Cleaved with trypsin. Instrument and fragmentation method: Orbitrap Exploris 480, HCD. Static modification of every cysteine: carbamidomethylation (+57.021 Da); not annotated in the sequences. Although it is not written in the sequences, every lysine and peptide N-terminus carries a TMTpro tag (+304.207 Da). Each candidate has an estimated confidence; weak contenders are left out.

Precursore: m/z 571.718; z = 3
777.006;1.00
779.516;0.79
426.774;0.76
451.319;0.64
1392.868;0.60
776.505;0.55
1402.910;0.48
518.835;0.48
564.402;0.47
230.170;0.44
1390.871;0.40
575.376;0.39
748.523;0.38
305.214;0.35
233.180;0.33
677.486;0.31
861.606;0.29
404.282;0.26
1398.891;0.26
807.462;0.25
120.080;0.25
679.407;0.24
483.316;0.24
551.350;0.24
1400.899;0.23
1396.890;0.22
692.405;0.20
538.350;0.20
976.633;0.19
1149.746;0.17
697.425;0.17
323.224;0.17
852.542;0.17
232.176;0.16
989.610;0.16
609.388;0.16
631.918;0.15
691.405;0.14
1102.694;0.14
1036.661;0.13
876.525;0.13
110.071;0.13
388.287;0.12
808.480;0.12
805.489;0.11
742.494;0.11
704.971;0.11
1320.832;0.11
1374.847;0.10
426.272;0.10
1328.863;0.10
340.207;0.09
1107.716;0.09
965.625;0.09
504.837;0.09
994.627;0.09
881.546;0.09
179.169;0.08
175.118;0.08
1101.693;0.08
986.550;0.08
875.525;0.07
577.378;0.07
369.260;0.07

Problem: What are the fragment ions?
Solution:
y1 451.319
y2 564.402
y3 677.486
y4 748.523
y5 861.606
y6 976.633
b1²⁺ 369.260
b2 852.542
b2²⁺ 426.774
b3 965.625
b3²⁺ 483.316
b4 1036.661
b4²⁺ 518.835
b5 1149.746
b5²⁺ 575.376
b6²⁺ 631.918
whole tag 305.214

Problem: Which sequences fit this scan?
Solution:
#1 KDIALLK	very high

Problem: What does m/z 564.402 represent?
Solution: The signal at m/z 564.402 corresponds to y2, namely the last 2 residues (LK), charge 1+.

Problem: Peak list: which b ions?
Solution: b1, b2, b3, b4, b5 and b6.

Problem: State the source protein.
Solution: Plasminogen (PLG, P00747), residues 664 to 670 (not unique: other genes encoding it, 1).